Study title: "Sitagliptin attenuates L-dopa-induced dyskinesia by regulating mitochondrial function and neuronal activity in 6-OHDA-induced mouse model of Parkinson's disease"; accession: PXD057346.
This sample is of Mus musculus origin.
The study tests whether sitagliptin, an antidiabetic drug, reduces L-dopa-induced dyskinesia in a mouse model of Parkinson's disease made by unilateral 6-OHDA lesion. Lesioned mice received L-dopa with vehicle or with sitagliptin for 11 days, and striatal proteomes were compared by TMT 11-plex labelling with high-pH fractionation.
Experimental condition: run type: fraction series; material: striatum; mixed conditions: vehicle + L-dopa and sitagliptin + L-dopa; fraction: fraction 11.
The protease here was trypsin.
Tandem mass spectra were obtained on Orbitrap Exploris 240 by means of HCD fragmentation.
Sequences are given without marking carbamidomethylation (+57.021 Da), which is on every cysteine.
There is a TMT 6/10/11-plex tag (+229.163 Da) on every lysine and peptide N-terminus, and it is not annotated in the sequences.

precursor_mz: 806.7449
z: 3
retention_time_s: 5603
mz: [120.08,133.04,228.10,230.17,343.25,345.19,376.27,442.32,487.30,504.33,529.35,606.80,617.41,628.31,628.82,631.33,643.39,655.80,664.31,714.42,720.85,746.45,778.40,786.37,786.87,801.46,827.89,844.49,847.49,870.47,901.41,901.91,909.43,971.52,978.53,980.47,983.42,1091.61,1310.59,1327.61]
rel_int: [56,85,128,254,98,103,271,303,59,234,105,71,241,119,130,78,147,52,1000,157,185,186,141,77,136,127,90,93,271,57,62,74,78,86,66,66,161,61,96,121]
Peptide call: DFRFMATNDLMTELQK
Estimated confidence: 0.99
Modified residues: only the fixed ones
Chemical formula: C101[13C]8H174N24[15N]2O31S2
Theoretical neutral mass: 2417.2489 Da
Error: -14.9 ppm
Cleavages seen: 9 of 15
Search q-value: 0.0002
Source protein: Cullin-associated NEDD8-dissociated protein 1 (Cand1, Q6ZQ38)
Species: Mus musculus
Order not fixed by the main ion series: F2-N8
Identified fragments:
- 376.27: y(1) +K
- 504.33: y(2) +Q
- 617.41: y(3) +L
- 746.45: y(4) +E
- 847.49: y(5) +T
- 978.53: y(6) +M
- 1091.61: y(7) +L
- 345.19: b(1) +D
- 606.80: b(8)²⁺
- 1327.61: b(9) +D
- 664.31: b(9)²⁺
- 720.85: b(10)²⁺ +L
- 786.37: b(11)²⁺ +M
- 901.41: b(13)²⁺ +TE
- 487.30: y(2)-NH3
- 631.33: b(3)-NH3
- 778.40: b(4)-NH3
- 909.43: b(5)-NH3
- 980.47: b(6)-NH3
- 1310.59: b(9)-NH3
- 655.80: b(9)-NH3²⁺
- 827.89: b(12)-H2O²⁺
- 120.08: immonium F
- 230.17: tag ion
- 786.87: b(11)²⁺ iso1
- 901.91: b(13)²⁺ iso1